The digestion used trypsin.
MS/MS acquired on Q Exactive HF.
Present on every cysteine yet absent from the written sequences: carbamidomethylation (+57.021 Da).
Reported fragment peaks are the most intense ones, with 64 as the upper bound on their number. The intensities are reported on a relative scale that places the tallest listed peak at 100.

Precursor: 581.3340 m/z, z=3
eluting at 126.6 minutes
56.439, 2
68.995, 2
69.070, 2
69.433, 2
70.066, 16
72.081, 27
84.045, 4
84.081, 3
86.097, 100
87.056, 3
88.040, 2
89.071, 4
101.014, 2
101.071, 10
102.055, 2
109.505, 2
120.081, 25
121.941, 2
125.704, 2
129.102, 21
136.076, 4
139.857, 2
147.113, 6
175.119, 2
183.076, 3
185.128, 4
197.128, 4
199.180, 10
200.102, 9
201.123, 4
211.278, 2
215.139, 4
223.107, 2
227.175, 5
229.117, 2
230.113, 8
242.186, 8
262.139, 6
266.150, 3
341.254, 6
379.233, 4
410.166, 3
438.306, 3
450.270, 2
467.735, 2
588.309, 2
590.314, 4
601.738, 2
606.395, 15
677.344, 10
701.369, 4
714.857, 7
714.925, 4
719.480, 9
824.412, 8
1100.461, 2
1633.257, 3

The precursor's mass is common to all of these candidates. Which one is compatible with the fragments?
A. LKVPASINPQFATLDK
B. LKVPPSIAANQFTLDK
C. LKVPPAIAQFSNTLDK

Best fit: C
Matched ions (b and y): 6 for A, 6 for B and 11 for C.

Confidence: 99%
Peak assignments:
mz,ion
70.066,immonium P
72.081,immonium V
84.045,immonium Q-NH3
84.081,immonium K-NH3
86.097,immonium L/I
87.056,immonium N
88.040,immonium D
101.071,immonium Q
120.081,immonium F
129.102,y1-H2O
147.113,y1
185.128,int AI
197.128,int VP
200.102,int AQ
201.123,int LD-CO
215.139,int TL
229.117,int LD
242.186,b2
262.139,y2
266.150,int PPA
341.254,b3
379.233,int PPAI
438.306,b4
450.270,int PPAIA
467.735,y8-H2O²⁺
590.314,y5
606.395,b6
677.344,y6
701.369,y13²⁺
719.480,b7
824.412,y7